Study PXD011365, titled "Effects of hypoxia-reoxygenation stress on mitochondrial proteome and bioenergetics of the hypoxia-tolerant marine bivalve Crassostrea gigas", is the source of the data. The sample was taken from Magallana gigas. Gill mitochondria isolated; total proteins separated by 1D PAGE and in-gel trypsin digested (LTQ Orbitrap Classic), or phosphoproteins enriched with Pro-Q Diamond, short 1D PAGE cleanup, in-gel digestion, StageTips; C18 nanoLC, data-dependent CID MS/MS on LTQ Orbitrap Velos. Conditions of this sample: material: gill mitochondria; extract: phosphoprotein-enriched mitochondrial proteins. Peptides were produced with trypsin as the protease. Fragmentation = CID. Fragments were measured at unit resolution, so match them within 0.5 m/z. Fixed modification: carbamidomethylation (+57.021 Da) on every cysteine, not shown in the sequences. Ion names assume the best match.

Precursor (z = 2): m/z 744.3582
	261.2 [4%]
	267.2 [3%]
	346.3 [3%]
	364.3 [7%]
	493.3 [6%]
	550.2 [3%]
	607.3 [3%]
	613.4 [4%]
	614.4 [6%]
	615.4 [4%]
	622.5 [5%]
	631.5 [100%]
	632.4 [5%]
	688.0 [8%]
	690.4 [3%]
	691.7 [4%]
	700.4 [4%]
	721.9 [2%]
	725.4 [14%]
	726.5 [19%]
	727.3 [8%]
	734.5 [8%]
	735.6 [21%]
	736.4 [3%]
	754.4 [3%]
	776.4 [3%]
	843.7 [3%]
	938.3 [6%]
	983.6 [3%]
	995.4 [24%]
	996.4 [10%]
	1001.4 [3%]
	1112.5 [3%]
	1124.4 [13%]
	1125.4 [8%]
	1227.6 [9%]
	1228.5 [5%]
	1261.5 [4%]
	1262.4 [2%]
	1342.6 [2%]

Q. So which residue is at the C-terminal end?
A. It is lysine (K).

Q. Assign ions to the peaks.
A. y_2 = 261.2; b_3-H2O = 346.3; b_3 = 364.3; b_4 = 493.3; b_5 = 550.2; b_6 = 607.3; y_11++ = 631.5; y_12++ = 688.0; a_7 = 726.5; prec-H2O++ = 735.6; b_7 = 754.4; y_8 = 938.3; b_9 = 983.6; y_9 = 995.4; y_9 isotope = 996.4; b_10 = 1112.5; y_10 = 1124.4; y_10 isotope = 1125.4; b_11 = 1227.6; b_11 isotope = 1228.5; y_11 = 1261.5; y_11 isotope = 1262.4

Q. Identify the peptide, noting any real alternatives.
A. {"IIHEGGFTQEDNK": "99%"}

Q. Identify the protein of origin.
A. Guanine nucleotide-binding protein G(O) subunit alpha (CGI_10014759, K1R2S6), residues 55 to 67.

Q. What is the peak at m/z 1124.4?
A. m/z: 1124.4 | Ion: y_10 | Description: the last 10 residues (EGGFTQEDNK), charge 1+

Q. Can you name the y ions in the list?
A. y2, y8, y9, y10, y11 and y12.